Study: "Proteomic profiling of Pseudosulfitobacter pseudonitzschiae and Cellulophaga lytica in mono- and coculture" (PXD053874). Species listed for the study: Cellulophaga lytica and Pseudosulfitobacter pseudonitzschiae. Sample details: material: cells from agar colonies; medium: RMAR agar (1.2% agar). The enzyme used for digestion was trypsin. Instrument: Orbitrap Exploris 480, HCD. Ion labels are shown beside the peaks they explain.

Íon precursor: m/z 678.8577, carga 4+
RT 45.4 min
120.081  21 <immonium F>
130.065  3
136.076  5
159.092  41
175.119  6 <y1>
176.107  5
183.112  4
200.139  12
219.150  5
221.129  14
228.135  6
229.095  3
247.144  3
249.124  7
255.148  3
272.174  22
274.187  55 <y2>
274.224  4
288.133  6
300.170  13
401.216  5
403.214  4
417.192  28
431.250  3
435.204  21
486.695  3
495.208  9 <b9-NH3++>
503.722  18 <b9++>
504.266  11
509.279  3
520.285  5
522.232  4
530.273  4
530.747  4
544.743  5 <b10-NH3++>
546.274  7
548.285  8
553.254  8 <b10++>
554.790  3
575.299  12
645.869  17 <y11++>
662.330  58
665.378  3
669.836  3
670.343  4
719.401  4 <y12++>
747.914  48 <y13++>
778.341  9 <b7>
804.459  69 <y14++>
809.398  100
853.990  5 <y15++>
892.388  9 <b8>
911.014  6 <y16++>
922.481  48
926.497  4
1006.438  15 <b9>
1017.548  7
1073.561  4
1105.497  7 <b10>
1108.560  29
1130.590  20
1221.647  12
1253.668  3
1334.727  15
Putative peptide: SDHPNQVNNVLGFPFIFRGALDVR
Confidence in the match: 0.90
Modified residues: none
Monoisotopic mass: 2711.3932 Da
Error: +3.1 ppm
Matched intensity: 34%
Bonds covered: 9 of 23
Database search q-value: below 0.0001
From protein: Malic protein NAD-binding protein (Celly_1875, F0RCK1)
Taxon: Cellulophaga lytica
Precursor neutral mass: 2711.402 Da